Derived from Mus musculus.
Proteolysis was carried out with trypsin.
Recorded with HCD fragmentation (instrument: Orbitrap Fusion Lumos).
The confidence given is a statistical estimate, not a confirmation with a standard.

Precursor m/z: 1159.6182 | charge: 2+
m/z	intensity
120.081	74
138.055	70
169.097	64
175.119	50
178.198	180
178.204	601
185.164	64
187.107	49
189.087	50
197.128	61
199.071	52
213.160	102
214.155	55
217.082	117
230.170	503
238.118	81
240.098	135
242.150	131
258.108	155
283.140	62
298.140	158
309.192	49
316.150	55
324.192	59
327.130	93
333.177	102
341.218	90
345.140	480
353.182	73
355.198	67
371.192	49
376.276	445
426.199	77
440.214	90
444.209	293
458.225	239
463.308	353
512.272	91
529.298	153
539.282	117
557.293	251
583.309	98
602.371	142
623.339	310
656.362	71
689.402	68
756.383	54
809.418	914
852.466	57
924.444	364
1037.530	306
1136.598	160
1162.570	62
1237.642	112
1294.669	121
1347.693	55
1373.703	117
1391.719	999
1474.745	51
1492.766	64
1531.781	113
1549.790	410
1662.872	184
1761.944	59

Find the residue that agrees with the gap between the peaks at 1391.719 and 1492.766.
For a gap of 101.047, the match is threonine (T), with residue mass 101.048.

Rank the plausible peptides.
VSEQIVIGTPGTVLDWC(+57.02)SK(+229.16)
Chance of being right: 99%
Also possible: none close

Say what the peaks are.
| m/z | ion |
|---|---|
| 169.097 | b2-H2O |
| 185.164 | internal IV-CO |
| 187.107 | b2 |
| 189.087 | internal SE-CO |
| 199.071 | internal SE-H2O |
| 213.160 | internal IV |
| 214.155 | internal QI-CO |
| 217.082 | internal SE |
| 230.170 | tag ion |
| 240.098 | internal EQ-H2O |
| 242.150 | internal QI |
| 258.108 | internal EQ |
| 298.140 | b3-H2O |
| 316.150 | b3 |
| 327.130 | internal SEQ-H2O |
| 341.218 | internal QIV |
| 345.140 | internal SEQ |
| 353.182 | internal EQI-H2O |
| 355.198 | internal PGTV |
| 371.192 | internal EQI |
| 376.276 | y1 |
| 426.199 | b4-H2O |
| 444.209 | b4 |
| 458.225 | internal SEQI |
| 463.308 | y2 |
| 529.298 | a5 |
| 539.282 | b5-H2O |
| 557.293 | b5 |
| 583.309 | internal PGTVLD |
| 623.339 | y3 |
| 656.362 | b6 |
| 809.418 | y4 |
| 924.444 | y5 |
| 1037.530 | y6 |
| 1136.598 | y7 |
| 1237.642 | y8 |
| 1294.669 | y9 |
| 1373.703 | y10-H2O |
| 1391.719 | y10 |
| 1474.745 | y11-H2O |
| 1492.766 | y11 |
| 1531.781 | y12-H2O |
| 1549.790 | y12 |
| 1662.872 | y13 |
| 1761.944 | y14 |

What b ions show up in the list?
b2, b3, b4, b5 and b6.

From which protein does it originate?
ATP-dependent RNA helicase DDX19A (Ddx19a, Q61655), residues 208 to 226; the same sequence is also encoded elsewhere (other genes: 1).